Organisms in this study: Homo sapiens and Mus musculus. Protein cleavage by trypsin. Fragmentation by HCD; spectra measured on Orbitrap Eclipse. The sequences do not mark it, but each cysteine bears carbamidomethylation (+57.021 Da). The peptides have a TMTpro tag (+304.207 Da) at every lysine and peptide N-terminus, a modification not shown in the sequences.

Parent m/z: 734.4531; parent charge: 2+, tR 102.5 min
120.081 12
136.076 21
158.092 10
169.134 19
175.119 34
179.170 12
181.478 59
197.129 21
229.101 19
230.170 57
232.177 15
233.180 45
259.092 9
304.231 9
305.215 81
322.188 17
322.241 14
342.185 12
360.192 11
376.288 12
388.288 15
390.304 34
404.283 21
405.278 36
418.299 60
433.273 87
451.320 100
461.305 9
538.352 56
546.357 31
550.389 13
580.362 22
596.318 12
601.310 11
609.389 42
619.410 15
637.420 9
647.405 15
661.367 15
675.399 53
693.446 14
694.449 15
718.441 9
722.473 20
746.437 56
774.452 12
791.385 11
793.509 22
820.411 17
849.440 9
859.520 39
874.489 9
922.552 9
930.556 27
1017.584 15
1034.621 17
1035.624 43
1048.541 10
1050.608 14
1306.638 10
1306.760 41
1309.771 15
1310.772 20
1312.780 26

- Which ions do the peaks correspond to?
  305.215 [intact tag] | 390.304 [a1] | 418.299 [b1] | 451.320 [y1] | 538.352 [y2] | 546.357 [b2] | 609.389 [y3] | 647.405 [a3] | 675.399 [b3] | 718.441 [a4] | 722.473 [y4] | 746.437 [b4] | 793.509 [y5] | 859.520 [b5] | 922.552 [y6] | 930.556 [b6] | 1017.584 [b7] | 1050.608 [y7]

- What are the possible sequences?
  {"LQEALASK": "99%"}
Probably mixed in: QPMILEK [z=2] - 580.362 [y2] | 661.367 [b3] | 693.446 [y3] | 774.452 [b4] | 1034.621 [y6]